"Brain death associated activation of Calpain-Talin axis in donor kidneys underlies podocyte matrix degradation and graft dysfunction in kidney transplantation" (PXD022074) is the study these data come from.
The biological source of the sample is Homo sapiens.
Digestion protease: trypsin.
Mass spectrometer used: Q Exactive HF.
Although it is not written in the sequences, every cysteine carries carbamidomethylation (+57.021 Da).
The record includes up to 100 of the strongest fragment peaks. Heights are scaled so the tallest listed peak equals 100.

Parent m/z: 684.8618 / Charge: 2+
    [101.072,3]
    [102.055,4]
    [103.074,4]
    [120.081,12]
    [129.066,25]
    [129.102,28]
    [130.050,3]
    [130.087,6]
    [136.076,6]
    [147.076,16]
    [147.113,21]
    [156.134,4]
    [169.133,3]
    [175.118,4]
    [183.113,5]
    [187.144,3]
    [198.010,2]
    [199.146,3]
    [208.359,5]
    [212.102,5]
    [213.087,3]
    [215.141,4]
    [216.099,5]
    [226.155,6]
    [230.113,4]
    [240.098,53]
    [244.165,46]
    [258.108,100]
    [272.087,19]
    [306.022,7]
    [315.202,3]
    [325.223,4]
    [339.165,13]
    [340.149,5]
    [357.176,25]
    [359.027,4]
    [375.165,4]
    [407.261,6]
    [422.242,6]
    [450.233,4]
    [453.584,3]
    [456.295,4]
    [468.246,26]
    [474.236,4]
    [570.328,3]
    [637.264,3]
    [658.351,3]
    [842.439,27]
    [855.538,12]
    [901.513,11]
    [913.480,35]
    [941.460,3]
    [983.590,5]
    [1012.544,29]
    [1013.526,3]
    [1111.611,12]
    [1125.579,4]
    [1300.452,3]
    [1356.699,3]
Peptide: (+42.01)-SQVVAGTNYFIK (prob. 85%); something unlisted (prob. 15%)
Elemental formula: C63H97N15O19
Theoretical neutral mass: 1367.7085 Da
Mass error: +0.4 ppm
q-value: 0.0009
Peak identities:
101.072  Q immonium
102.055  a1
120.081  F immonium
129.066  internal AG
129.102  y1-H2O
130.050  b1
130.087  y1-NH3
136.076  Y immonium
147.113  y1
199.146  internal VV
216.099  internal TN
230.113  a2
240.098  b2-H2O
258.108  b2
339.165  b3-H2O
340.149  b3-NH3
357.176  b3
407.261  y3
570.328  y4
842.439  y7
913.480  y8
1012.544  y9
1111.611  y10